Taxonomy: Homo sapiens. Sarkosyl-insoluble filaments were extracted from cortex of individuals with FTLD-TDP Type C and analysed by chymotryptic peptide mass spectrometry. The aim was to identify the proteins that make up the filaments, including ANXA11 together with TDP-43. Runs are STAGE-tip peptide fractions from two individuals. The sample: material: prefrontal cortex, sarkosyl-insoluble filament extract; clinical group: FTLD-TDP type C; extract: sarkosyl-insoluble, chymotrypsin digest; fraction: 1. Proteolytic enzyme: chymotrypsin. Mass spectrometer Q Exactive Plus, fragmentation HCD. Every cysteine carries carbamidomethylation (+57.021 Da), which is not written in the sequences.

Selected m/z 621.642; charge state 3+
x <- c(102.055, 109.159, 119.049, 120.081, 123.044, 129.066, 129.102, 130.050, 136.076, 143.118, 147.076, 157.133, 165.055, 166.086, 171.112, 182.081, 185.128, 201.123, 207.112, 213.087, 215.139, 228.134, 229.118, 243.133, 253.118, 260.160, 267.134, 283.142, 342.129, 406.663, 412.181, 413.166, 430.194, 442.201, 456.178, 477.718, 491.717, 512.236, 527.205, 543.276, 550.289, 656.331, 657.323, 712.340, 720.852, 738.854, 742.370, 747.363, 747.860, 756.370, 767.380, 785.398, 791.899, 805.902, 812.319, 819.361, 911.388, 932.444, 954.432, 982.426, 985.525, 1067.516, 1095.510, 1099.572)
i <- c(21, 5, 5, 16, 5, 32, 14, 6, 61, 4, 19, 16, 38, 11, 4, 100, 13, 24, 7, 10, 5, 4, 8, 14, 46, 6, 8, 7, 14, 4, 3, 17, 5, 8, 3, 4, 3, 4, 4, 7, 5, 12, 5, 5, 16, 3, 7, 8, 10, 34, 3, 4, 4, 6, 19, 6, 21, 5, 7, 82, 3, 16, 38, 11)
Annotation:
* 102.055 = Imm-E
* 136.076 = Imm-Y
* 182.081 = y1
* 253.118 = y2
* 283.142 = b3-H2O
* 342.129 = internal PDE
* 412.181 = b4-H2O
* 413.166 = b4-NH3
* 430.194 = b4
* 512.236 = internal PDEAV
* 543.276 = b5
* 550.289 = b10++
* 656.331 = b12++
* 657.323 = b6
* 712.340 = b13-NH3++
* 720.852 = b13++
* 747.363 = b14-H2O++
* 747.860 = b14-NH3++
* 756.370 = b14++
* 805.902 = b15++
* 985.525 = b9
* 1099.572 = b10
Best match: N(deam)GKELNKSINPDEAVAY
Assignment confidence: 0.95
PTMs: deamidation on N1
Calculated mass: 1861.9058 Da
Intensity explained: 43%
Cleavages seen: 10 of 16
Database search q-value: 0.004
Neutral mass: 1861.904 Da
Order not shown by the fragments: N1-E4, K7-I9, P11-D12